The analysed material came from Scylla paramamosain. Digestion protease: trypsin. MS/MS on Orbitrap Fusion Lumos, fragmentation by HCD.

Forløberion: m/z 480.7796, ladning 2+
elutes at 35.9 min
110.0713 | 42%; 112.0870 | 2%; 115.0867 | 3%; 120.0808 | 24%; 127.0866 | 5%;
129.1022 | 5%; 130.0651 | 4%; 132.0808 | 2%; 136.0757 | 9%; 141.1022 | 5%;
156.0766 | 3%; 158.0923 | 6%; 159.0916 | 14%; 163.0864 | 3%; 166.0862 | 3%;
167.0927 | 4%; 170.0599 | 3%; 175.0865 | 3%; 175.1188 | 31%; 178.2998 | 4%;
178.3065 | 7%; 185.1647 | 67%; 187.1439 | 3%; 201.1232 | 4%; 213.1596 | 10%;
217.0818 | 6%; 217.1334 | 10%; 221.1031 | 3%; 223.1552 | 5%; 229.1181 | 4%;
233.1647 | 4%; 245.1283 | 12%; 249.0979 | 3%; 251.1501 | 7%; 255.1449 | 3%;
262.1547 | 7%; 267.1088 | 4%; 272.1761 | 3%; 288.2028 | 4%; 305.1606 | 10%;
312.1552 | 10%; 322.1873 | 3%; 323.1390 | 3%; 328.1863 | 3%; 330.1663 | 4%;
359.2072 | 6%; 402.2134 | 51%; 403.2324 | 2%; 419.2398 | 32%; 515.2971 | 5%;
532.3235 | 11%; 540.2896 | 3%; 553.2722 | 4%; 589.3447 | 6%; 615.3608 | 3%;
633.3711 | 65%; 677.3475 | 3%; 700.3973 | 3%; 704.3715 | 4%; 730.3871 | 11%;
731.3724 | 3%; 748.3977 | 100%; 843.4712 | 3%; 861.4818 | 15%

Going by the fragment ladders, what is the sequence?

Neutral mass 959.545 Da (precursor m/z 480.7796, 2+).

y ladder as read from the C-terminus, with water plus a proton (19.018) as the base:
y1 175.1188: +156.1010 = R
y2 322.1873: +147.0685 = F
y3 419.2398: +97.0525 = P
y4 532.3235: +113.0837 = L/I
y5 633.3711: +101.0476 = T
y6 748.3977: +115.0266 = D
y7 861.4818: +113.0841 = L/I
From the final y ion to the full peptide (MH+): 99.07 = V

b fragments, read from the N-terminus, starting with one proton (1.007):
b2 213.1596: +212.1523 = possibly L/I + V (order not shown)
b3 328.1863: +115.0267 = D

The assignment is VIDTLPFR, and calculation gives its mass as 959.544 Da. The steps do not tell L from I, so the letters chosen there are not shown by the ladders.

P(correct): 99%
Peak assignments: 112.0870 [immonium R-NH3] | 120.0808 [immonium F] | 158.0923 [y1-NH3] | 175.1188 [y1] | 185.1647 [a2] | 201.1232 [internal ID-CO] | 213.1596 [b2] | 217.0818 [internal DT] | 217.1334 [internal PF-CO] | 229.1181 [internal ID] | 245.1283 [internal PF] | 305.1606 [y2-NH3] | 312.1552 [internal IDT-H2O] | 322.1873 [y2] | 328.1863 [b3] | 330.1663 [internal IDT] | 402.2134 [y3-NH3] | 419.2398 [y3] | 515.2971 [y4-NH3] | 532.3235 [y4] | 615.3608 [y5-H2O] | 633.3711 [y5] | 730.3871 [y6-H2O] | 731.3724 [y6-NH3] | 748.3977 [y6] | 843.4712 [y7-H2O] | 861.4818 [y7]